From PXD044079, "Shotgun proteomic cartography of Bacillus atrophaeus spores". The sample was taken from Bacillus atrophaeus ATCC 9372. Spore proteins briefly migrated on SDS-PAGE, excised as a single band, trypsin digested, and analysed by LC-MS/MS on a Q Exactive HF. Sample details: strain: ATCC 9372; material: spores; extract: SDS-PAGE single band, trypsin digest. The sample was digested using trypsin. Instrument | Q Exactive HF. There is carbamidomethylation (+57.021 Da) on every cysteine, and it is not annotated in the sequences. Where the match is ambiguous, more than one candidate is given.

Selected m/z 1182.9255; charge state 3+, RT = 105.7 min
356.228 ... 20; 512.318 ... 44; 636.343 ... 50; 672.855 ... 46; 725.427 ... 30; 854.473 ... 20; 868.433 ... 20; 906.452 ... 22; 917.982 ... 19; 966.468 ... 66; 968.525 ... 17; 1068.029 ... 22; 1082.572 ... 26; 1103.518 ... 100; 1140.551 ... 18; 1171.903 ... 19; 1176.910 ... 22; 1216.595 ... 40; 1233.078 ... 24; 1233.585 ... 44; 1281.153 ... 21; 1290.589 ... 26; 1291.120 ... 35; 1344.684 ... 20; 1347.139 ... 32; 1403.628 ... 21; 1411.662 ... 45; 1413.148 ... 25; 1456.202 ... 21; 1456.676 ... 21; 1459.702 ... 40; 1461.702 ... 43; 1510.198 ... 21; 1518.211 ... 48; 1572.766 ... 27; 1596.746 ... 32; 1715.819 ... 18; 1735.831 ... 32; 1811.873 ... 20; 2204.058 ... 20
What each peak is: 636.34: y5, 966.47: y8, 1103.52: y9, 1216.60: y10, 1344.68: y11, 672.86: y11^2, 1459.70: y12, 1735.83: y14, 868.43: y14^2, 917.98: y15^2, 1068.03: y17^2, 1233.08: y20^2, 1290.59: y21^2, 1347.14: y22^2, 1411.66: y23^2, 1518.21: y25^2, 356.23: b3, 512.32: b5, 725.43: b7, 854.47: b8, 1082.57: b10, 1811.87: b16, 906.45: b16^2, 1291.12: b22^2, 1456.20: b25^2, 1176.91: prec-H2O^3, 1233.59: y20^2 isotope
First choice: KNLGVNVELDNSEWNVYIDKLHSQDYQIGR
Assignment confidence: 0.99
Mods: none
Molecular formula: C156H240N44O51
Theoretical neutral mass: 3545.7539 Da
Matched intensity: 75%
Bonds covered: 15 of 29
Protein's organism: Bacillus atrophaeus
Observed mass: 3545.755 Da
Order not shown by the fragments: K1-L3, G4-V5, N6-V7, N11-E13, W14-N15, Y17-I18, S23-D25, Y26-R30